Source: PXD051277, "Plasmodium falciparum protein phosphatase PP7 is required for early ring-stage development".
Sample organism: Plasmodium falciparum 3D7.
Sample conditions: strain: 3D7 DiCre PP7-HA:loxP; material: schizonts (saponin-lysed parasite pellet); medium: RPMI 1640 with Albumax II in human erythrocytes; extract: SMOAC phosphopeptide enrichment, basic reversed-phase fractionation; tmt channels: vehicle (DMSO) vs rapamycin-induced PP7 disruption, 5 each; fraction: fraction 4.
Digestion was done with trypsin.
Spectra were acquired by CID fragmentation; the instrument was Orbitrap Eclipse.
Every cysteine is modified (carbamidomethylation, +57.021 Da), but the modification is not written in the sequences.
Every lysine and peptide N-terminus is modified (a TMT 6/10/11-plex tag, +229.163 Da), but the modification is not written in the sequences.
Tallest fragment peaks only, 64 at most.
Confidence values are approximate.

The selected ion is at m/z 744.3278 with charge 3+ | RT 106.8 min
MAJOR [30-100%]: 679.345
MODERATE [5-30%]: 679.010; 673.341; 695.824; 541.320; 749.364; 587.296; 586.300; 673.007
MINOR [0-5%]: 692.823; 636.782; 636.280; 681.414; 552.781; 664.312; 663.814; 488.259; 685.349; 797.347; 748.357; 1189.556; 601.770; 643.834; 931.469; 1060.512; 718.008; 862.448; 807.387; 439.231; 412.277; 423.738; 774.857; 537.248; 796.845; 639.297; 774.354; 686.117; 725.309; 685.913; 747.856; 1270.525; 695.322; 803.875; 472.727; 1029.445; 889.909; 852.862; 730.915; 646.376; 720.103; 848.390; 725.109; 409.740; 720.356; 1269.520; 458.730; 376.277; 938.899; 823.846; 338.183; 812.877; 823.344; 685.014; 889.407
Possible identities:
#1 LS[+79.9663]EPAHEES[+79.9663]IYFTYR - 0.99
Mods: phosphorylation on S2 and phosphorylation on S9; Calculated mass: 2229.9588 Da; Precursor mass error: +1.3 ppm; From protein: Glideosome-associated protein 45 (GAP45, Q8I5I8); Location: 141-155; Protein's organism: Plasmodium falciparum
Assigned peaks: 338.183 is y2 | 412.277 is b2-H3PO4 | 423.738 is b6-H3PO4^2 | 439.231 is y3 | 472.727 is b6^2 | 488.259 is b7-H3PO4^2 | 537.248 is b7^2 | 541.320 is b3-H3PO4 | 552.781 is b8-H3PO4^2 | 586.300 is y4 | 601.770 is b8^2 | 636.280 is b9-H3PO4^2 | 636.782 is b9-H3PO4^2 13C | 639.297 is b3 | 663.814 is y10-H3PO4^2 | 664.312 is y10-H3PO4^2 13C | 692.823 is b10-H3PO4^2 | 747.856 is y12-H3PO4^2 | 749.364 is y5 | 774.354 is b11-H3PO4^2 | 774.857 is b11-H3PO4^2 13C | 796.845 is y12^2 | 797.347 is y12^2 13C | 807.387 is b5 | 823.344 is b11^2 | 823.846 is b11^2 13C | 862.448 is y6 | 931.469 is y7-H3PO4 | 1029.445 is y7 | 1060.512 is y8-H3PO4 | 1189.556 is y9-H3PO4 | 1269.520 is y9-H2O | 1270.525 is y9-H2O 13C